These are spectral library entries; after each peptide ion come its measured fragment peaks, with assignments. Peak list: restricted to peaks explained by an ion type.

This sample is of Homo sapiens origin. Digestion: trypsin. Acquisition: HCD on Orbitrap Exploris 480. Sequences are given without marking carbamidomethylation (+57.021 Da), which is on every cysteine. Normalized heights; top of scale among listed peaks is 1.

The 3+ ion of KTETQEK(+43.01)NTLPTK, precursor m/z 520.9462
129.102 0.37 = y1-H2O
130.086 0.09 = y1-NH3
147.113 0.21 = y1
199.108 0.05 = int PT
230.151 0.05 = b2
248.160 0.13 = y2
327.201 0.07 = y3-H2O
345.214 1.00 = y3
442.230 0.08 = b4-H2O
458.298 0.19 = y4
460.245 0.10 = b4
543.761 0.08 = b9-NH3 2+
552.269 0.06 = b9 2+
559.346 0.25 = y5
570.290 0.08 = b5-H2O
571.272 0.14 = b5-NH3
588.299 0.18 = b5
655.384 0.08 = y6-H2O
656.370 0.14 = y6-NH3
673.390 0.62 = y6
699.333 0.06 = b6-H2O
700.319 0.11 = b6-NH3
717.345 0.35 = b6
827.464 0.12 = y7-NH3
844.493 0.05 = y7
871.417 0.09 = b7-NH3
956.507 0.06 = y8-NH3
1086.521 0.05 = b9-NH3
P(correct): 0.90

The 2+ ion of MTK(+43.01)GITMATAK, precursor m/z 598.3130
129.102 0.35 = y1-H2O
130.086 0.05 = y1-NH3
147.113 0.13 = y1
205.100 0.26 = a2
215.084 0.04 = b2-H2O
218.149 0.06 = y2
233.095 0.16 = b2
319.197 0.08 = y3
386.186 0.12 = b3-H2O
390.230 0.06 = y4
404.198 0.05 = b3
444.193 0.06 = b4-NH3
473.760 0.04 = y9-NH3 2+
482.266 0.05 = y9 2+
482.767 0.06 = y9 2+ 13C
521.274 0.12 = y5
524.275 0.06 = y10-NH3 2+
532.790 0.11 = y10 2+
589.306 0.14 = prec-H2O 2+
622.322 0.50 = y6
735.408 0.19 = y7
774.418 0.05 = y8-H2O
792.427 1.00 = y8
946.495 0.27 = y9-NH3
963.530 0.15 = y9
1047.548 0.19 = y10-NH3
1064.583 0.07 = y10
P(correct): 0.90